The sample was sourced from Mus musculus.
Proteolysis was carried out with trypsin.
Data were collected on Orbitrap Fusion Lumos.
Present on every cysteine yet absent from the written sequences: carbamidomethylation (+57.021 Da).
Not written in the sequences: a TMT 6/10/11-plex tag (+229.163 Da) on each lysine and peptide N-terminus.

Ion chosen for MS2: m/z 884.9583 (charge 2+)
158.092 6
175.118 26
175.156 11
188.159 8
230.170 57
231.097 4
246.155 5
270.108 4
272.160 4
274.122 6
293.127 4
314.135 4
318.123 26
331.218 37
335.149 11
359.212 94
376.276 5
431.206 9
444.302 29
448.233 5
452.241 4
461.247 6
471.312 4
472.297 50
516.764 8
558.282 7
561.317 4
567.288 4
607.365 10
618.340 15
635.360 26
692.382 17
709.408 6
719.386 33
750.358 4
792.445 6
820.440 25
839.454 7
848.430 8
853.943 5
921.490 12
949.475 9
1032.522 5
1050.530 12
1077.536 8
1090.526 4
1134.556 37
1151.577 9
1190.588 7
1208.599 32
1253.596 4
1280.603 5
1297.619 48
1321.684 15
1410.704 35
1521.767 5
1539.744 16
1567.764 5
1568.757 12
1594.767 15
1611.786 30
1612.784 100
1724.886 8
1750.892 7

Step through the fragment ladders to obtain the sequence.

The precursor sits at m/z 884.9583 with charge 2+, so the neutral mass is 1767.902 Da.

Beginning at water plus a proton (19.018), read the y ions from the C-terminus:
y1 175.118: +156.100 = R
y2 335.149: +160.031 = C(+57.02)
y3 448.233: +113.084 = L/I
y4 561.317: +113.084 = L/I
y5 618.340: +57.023 = G
y6 719.386: +101.046 = T
y7 848.430: +129.044 = E
y8 949.475: +101.045 = T
y9 1077.536: +128.061 = Q
y10 1134.556: +57.020 = G
y11 1297.619: +163.063 = Y
y12 1410.704: +113.085 = L/I
The gap from the last y ion to the whole peptide (MH+) is 358.21, which corresponds to E with the terminal +229.16

b series, reading in from the N-terminus, initial value a proton (1.007):
b1 359.212: +358.205 = E with the terminal +229.16
b2 472.297: +113.085 = L/I
b3 635.360: +163.063 = Y
b4 692.382: +57.022 = G
b5 820.440: +128.058 = Q
b6 921.490: +101.050 = T
b7 1050.530: +129.040 = E
b8 1151.577: +101.047 = T
b9 1208.599: +57.022 = G
b10 1321.684: +113.085 = L/I
Beyond the last b ion, up to the whole peptide (MH+, less water): 429.21 = a gap (residues unknown)

The peptide matched here is EIYGQTETGLICR; its mass is calculated as 1767.903 Da. Telling L from I takes more than these masses.

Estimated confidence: confident
Peak labels: 158.092 = y1-NH3, 175.118 = y1, 230.170 = tag ion, 231.097 = int TE, 272.160 = int TGL, 274.122 = int IC, 318.123 = y2-NH3, 331.218 = a1, 335.149 = y2, 359.212 = b1, 431.206 = y3-NH3, 444.302 = a2, 448.233 = y3, 472.297 = b2, 561.317 = y4, 607.365 = a3, 618.340 = y5, 635.360 = b3, 692.382 = b4, 719.386 = y6, 792.445 = a5, 820.440 = b5, 848.430 = y7, 921.490 = b6, 949.475 = y8, 1032.522 = b7-H2O, 1050.530 = b7, 1077.536 = y9, 1134.556 = y10, 1151.577 = b8, 1190.588 = b9-H2O, 1208.599 = b9, 1280.603 = y11-NH3, 1297.619 = y11, 1321.684 = b10, 1410.704 = y12